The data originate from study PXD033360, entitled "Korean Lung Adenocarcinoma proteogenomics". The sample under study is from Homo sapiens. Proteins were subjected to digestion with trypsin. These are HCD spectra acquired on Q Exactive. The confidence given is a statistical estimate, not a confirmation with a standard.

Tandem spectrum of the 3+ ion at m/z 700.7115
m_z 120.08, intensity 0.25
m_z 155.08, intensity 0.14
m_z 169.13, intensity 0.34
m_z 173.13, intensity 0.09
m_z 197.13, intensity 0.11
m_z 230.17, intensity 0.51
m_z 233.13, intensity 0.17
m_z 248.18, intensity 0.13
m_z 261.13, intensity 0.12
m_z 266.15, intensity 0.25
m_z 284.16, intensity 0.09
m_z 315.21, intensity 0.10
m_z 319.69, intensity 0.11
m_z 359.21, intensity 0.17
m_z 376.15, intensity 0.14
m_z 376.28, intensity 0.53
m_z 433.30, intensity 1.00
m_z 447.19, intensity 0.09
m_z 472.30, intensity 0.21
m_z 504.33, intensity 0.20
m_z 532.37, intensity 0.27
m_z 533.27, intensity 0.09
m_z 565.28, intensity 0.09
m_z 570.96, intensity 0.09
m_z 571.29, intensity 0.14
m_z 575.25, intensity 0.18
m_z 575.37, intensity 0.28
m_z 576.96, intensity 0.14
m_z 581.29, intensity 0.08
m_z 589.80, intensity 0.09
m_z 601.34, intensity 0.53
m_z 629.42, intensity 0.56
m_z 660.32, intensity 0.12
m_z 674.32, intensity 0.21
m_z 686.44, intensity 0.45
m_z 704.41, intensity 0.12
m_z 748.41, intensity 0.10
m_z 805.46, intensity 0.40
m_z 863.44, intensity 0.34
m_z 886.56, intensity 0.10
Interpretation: M[Oxidation]LDAQVQTDPVSIGPVGK[TMT6plex]
Est. probability: 99%
Other contenders: none found
Modified residues: oxidation on M1 and a TMT 6/10/11-plex tag on K18 | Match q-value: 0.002 | Protein match: Breast carcinoma-amplified sequence 1 (BCAS1, O75363) | Species: Homo sapiens | Measured neutral mass: 2099.113 Da | Residues the ladder does not order: M1-L2, Q7-V11, S12-I13
Marked peaks: [(433.30, "y2"), (629.42, "y4"), (376.28, "y1"), (230.17, "cleaved tag"), (686.44, "y5"), (532.37, "y3"), (266.15, "int. PVS-H2O"), (674.32, "b6"), (575.25, "b5"), (233.13, "a2"), (155.08, "int. GP"), (376.15, "b3"), (261.13, "b2"), (197.13, "b2-CH4SO"), (315.21, "y4++"), (886.56, "y7"), (284.16, "int. PVS"), (447.19, "b4")]